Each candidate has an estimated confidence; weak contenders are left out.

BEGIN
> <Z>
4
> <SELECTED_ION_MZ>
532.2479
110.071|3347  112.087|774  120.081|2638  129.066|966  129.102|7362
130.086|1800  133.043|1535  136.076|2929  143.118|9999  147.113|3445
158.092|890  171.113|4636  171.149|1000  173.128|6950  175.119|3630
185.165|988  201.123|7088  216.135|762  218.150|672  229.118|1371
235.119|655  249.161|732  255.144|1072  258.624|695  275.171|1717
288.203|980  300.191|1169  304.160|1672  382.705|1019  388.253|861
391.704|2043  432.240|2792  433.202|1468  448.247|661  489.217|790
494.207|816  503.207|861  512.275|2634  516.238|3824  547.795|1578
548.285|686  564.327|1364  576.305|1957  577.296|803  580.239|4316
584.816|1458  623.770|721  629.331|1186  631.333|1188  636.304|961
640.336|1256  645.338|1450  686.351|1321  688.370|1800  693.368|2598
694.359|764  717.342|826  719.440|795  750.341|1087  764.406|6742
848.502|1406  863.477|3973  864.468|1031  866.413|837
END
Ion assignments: {"y1+": 175.119, "y2+": 304.160, "y3+": 433.202, "y4+": 580.239, "y6+": 750.341, "b2+": 171.113, "b14++": 717.342, "y1-NH3+": 158.092, "y4-CH4SO+": 516.238, "b8-H2O+": 866.413, "b12-H2O++": 636.304, "a2+": 143.118, "imm(H)": 110.071, "imm(R-NH3)": 112.087, "imm(F)": 120.081}
Rank 1: AVLDNPHHGFSNSGIM(ox)EER [probable, 90%]
Precursor mass error: -1.0 ppm; Bonds covered: 7 of 18; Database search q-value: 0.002; From protein: Torsin-2A (TOR2A, Q5JU69); Location: 234-252; Organism: Homo sapiens; Residues whose order the peaks leave open: A1-V2, L3-S13

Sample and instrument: organism=Homo sapiens. Sample details: material: integrin adhesion complexes from keratinocytes; time: 72 h culture; extract: DTBP-crosslinked integrin adhesion complex isolation, in-gel trypsin digestion. Digestion protease: trypsin. The data come from Q Exactive HF.